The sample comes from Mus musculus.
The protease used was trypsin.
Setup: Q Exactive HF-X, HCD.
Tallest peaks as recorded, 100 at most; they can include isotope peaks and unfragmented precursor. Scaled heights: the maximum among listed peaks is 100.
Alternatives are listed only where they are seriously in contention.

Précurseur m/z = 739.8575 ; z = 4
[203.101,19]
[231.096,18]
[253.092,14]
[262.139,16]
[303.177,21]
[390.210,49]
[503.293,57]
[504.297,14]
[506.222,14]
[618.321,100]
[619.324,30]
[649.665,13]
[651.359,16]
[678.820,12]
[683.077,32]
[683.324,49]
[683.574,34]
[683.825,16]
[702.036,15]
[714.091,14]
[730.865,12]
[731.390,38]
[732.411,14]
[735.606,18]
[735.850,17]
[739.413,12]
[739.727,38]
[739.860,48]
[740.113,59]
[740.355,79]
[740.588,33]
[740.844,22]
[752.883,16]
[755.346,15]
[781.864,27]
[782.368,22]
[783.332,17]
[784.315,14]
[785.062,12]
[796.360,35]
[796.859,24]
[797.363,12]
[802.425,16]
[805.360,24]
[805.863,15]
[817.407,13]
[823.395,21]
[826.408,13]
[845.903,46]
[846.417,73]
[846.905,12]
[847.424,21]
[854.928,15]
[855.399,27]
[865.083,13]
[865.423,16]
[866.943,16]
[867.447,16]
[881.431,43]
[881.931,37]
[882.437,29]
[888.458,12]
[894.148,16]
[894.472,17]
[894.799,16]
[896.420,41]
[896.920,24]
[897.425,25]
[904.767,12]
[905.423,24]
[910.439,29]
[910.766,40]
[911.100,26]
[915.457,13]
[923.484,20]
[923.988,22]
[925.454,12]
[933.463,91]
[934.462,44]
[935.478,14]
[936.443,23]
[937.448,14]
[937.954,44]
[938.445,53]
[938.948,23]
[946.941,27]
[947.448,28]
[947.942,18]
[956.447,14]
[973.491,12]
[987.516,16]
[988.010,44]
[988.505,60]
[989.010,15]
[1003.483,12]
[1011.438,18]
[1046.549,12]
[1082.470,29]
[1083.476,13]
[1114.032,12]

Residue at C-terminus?
That is lysine (K).

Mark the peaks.
262.14 -> y2 +DK | 936.44 -> y8 | 781.86 -> y13^2 | 845.90 -> y14^2 +K | 881.43 -> y15^2 +A | 937.95 -> y16^2 +I | 973.49 -> y17^2 +A | 826.41 -> y22^3 | 910.44 -> y24^3 +HD | 683.08 -> y24^4 | 783.33 -> b7 | 896.42 -> b8 +L | 1011.44 -> b9 +D | 506.22 -> b9^2 | 1082.47 -> b10 +A | 231.10 -> y4-NH3^2 | 933.46 -> b17-H2O^2 | 735.61 -> p-NH3^4 | 739.86 -> p^4 | 683.32 -> y24^4 isotope | 683.57 -> y24^4 2nd isotope | 683.83 -> y24^4 3rd isotope | 735.85 -> p-NH3^4 isotope | 740.11 -> p^4 isotope | 782.37 -> y13^2 isotope | 881.93 -> y15^2 isotope | 882.44 -> y15^2 2nd isotope | 897.43 -> b8 isotope | 910.77 -> y24^3 isotope | 911.10 -> y24^3 2nd isotope | 937.45 -> y8 isotope | 1083.48 -> b10 isotope

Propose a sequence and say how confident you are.
1) NIHDTSDLDAIAKDVFQHSQSRTDDK, probability 0.99